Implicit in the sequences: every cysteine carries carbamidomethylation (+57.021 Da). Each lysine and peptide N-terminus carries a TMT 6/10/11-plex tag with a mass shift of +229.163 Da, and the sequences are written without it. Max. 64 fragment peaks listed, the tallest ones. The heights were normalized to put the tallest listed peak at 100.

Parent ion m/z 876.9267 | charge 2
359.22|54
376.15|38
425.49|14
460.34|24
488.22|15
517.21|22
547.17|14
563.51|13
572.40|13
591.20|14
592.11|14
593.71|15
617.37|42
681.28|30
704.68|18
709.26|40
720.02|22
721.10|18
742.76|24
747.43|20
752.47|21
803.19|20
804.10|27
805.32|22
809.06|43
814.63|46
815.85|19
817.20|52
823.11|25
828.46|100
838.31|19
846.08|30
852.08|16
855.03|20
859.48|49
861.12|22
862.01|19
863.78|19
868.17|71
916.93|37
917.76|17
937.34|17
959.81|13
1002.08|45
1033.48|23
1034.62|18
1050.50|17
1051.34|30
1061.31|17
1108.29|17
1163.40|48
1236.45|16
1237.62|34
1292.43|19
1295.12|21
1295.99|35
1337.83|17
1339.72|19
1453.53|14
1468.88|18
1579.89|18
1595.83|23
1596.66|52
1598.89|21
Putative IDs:
1. ETMECGLGETLQR 0.99
Modified residues: only the fixed ones
Error: +0.2 ppm
Explained intensity: 16%
Cleavages seen: 7 of 12
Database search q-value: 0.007
Measured neutral mass: 1751.839 Da
Residues the ladder does not order: C5-G6, G8-E9, T10-R13
Peaks accounted for:
517.21  y4
1033.48  y9
359.22  b1
460.34  b2
591.20  b3
937.34  b6
1050.50  b7
1236.45  b9
868.17  p-H2O++
1034.62  y9 iso1

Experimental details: Species listed for the study: Homo sapiens and Mus musculus. Protein digestion was performed with trypsin. Fragmentation used: CID. Fragments were measured at unit resolution, so match them within 0.5 m/z.